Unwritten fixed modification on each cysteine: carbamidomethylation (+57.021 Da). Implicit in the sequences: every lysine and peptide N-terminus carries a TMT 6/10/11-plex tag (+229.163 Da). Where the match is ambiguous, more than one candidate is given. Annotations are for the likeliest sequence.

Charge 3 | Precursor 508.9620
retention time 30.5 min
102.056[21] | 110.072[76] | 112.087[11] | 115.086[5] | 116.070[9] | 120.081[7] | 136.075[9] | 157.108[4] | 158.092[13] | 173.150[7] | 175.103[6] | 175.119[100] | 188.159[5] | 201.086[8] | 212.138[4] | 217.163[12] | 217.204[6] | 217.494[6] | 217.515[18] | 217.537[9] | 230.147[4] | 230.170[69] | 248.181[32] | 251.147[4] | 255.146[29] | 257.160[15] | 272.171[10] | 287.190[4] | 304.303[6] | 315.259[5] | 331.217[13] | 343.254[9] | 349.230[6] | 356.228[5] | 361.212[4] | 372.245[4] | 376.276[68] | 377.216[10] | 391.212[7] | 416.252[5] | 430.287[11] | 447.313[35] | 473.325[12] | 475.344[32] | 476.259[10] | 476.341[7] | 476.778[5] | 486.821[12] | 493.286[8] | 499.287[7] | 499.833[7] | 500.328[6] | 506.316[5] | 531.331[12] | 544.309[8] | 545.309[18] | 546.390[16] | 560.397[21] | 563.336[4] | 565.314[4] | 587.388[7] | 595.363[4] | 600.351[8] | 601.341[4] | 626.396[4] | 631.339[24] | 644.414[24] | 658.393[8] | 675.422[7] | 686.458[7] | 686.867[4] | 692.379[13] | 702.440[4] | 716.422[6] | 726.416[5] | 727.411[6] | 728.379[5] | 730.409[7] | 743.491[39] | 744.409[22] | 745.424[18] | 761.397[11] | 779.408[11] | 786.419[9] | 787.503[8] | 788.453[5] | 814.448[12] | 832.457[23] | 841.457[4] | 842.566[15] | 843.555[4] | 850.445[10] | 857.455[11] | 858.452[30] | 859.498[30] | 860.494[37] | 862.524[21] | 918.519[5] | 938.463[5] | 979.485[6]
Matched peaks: 376.276 y1, 475.344 y2, 546.390 y3, 675.422 y4, 343.254 b1, 506.316 b2, 563.336 b3, 692.379 b4, 779.408 b5, 850.445 b6, 979.485 b7, 658.393 y4-NH3, 761.397 b5-H2O, 315.259 a1, 102.056 imm(E), 136.075 imm(Y), 230.170 intact tag
Peptide: IYGESAEAVK
Chance of being right: 99%
Cleavages seen: 9 of 9 | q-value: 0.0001 | Stretches of unproven order: none

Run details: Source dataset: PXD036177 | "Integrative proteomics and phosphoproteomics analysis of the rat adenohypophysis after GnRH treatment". The biological source of the sample is Rattus norvegicus. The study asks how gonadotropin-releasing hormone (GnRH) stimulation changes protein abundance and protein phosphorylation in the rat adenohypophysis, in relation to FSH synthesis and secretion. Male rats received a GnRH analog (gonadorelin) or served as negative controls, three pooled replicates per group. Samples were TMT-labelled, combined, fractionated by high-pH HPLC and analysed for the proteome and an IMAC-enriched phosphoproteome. Sample conditions: material: adenohypophysis; multiplexed conditions: negative control and GnRH (gonadorelin) treated. Protease for the digest: trypsin. MS instrument: Q Exactive HF | fragmentation: HCD.